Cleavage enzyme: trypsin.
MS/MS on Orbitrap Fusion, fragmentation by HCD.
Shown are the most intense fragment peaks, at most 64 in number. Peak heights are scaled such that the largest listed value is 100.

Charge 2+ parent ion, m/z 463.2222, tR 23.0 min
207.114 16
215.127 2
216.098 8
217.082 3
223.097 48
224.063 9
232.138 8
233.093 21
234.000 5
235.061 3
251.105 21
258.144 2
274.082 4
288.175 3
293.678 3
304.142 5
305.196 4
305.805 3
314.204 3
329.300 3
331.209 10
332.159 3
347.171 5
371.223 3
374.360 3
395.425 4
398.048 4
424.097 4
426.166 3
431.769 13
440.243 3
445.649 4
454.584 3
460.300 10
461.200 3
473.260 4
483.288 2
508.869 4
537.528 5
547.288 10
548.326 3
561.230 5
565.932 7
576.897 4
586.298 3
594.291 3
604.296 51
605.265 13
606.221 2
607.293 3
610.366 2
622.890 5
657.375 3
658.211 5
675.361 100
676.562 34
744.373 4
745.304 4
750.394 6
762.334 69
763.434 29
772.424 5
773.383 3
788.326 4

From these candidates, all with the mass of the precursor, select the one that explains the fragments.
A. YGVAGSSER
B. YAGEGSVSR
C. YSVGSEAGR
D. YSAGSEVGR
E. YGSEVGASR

Option: D; peptide: YSAGSEVGR. Count the b and y ions that match: 0 for A, 0 for B, 3 for C, 6 for D and 0 for E.

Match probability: 99%
Labelled peaks: y2 = 232.138 | y3 = 331.209 | y5 = 547.288 | y6 = 604.296 | y7 = 675.361 | b2 = 251.105 | y6-H2O = 586.298 | y8-H2O = 744.373 | b2-H2O = 233.093 | SAG internal = 216.098